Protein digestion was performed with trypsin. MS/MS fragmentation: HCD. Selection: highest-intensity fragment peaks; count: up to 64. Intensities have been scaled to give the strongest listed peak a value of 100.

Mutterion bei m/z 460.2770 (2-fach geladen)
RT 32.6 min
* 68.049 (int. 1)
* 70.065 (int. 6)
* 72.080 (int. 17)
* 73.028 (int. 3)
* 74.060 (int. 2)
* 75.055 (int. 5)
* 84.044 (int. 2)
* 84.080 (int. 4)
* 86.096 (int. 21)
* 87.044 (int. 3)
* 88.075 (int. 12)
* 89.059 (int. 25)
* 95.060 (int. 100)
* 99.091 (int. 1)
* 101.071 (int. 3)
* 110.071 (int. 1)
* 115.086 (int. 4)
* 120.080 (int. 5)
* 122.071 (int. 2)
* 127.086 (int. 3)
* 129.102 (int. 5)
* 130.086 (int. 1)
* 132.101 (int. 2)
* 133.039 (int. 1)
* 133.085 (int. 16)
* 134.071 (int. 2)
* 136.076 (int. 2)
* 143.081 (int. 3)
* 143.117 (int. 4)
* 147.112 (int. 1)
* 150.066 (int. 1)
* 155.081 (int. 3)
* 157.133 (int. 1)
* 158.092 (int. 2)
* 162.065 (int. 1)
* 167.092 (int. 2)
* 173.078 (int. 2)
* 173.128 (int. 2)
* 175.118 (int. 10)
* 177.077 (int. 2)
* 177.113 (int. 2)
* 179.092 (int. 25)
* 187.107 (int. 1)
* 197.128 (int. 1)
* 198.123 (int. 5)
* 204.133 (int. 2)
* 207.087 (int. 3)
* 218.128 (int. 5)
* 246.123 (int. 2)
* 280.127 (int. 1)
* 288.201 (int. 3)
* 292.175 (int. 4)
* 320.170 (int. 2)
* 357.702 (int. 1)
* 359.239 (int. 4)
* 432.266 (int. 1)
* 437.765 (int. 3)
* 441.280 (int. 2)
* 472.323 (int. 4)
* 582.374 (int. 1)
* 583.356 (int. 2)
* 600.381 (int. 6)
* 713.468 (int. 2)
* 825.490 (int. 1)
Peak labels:
175.118,y1
288.201,y2
359.239,y3
472.323,y4
158.092,y1-NH3
86.096,L/I immonium
120.080,F immonium
Rank 1: (cam)-SRFLALR
Certainty: 35%